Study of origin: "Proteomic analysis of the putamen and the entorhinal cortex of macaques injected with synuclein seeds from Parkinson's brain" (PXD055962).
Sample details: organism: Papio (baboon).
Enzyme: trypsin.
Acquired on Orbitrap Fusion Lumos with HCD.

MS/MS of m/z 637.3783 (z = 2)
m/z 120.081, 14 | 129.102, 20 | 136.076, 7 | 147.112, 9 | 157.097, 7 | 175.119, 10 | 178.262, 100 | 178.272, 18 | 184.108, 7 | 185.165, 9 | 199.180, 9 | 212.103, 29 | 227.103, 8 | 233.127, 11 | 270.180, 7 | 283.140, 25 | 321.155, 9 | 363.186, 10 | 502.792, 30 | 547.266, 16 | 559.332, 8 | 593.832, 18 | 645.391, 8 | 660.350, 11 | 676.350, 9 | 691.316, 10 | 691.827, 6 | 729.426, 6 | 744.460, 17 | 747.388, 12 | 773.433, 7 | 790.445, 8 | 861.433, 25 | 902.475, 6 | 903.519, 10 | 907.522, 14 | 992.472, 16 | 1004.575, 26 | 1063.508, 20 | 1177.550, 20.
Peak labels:
147.112: y1 +K
645.391: y6
744.460: y7 +V
907.522: y8 +Y
1004.575: y9 +P
502.792: y9++
559.332: y10++ +L
157.097: b2 +GV
270.180: b3 +L
129.102: a2
136.076: Y immonium
Putative peptide: GVLPYVGNLITK
Assignment confidence: firm
Alternative assignments: nothing close
Bond coverage: 6 of 11 | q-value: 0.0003 | Protein match: Ubiquitin protein ligase E3 component n-recognin 4 (UBR4, A0A8I5NPI2) | Location: 4252-4263 | Observed mass: 1272.742 Da